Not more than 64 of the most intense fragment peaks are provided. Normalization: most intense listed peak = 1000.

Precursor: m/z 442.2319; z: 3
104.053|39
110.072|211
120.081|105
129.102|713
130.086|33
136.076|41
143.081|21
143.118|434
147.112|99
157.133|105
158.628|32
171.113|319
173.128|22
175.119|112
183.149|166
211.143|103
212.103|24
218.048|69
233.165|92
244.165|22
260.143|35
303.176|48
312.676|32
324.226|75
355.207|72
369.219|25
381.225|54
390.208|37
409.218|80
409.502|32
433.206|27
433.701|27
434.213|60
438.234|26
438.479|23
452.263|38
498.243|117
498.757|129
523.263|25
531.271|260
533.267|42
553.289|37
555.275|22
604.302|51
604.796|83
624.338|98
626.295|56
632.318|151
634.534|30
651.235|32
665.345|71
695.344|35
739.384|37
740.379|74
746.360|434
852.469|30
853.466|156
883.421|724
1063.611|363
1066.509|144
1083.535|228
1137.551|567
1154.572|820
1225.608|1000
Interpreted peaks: 104.053: Imm-M | 110.072: Imm-H | 143.081: int. AA | 143.118: a(2) | 171.113: b(2) | 175.119: y(1) | 303.176: y(3) | 409.218: int. ASLH | 433.206: y(8)-H2O 2+ | 433.701: y(8)-NH3 2+ | 434.213: y(4) | 498.757: y(9) 2+ | 531.271: y(5) | 533.267: y(10)-H2O 2+ | 604.302: y(12)-H2O 2+ | 604.796: y(12)-NH3 2+ | 632.318: y(6) | 746.360: y(7) | 883.421: y(8) | 1066.509: y(10)-NH3 | 1083.535: y(10) | 1137.551: y(11)-NH3 | 1154.572: y(11) | 1225.608: y(12)
Call: VAASLHNTPMGAR 0.99
PTMs: none
Theoretical neutral mass: 1323.6718 Da
Error: +1.6 ppm
Share of listed intensity explained: 65%
Backbone bonds with an ion: 11 of 12
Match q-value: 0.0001
From protein: Activator of basal transcription 1 (ABT1, Q9ULW3)
Position in protein: 121-133

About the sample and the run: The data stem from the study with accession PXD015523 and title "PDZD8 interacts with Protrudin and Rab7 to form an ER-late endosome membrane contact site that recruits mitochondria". The sample material stems from Homo sapiens. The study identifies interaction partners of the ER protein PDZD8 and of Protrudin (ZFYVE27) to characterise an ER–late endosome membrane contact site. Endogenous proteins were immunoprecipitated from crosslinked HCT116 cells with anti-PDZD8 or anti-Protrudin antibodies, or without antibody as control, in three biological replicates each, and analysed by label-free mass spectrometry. Experimental condition: strain: HCT116; material: cells; treatment: DSP crosslinking; extract: immunoprecipitation, on-bead tryptic digest. The proteins had been digested by trypsin. Instrument of acquisition: Q Exactive Plus. Fragment peaks have been charge-reduced to 1+ wherever their charge could be determined.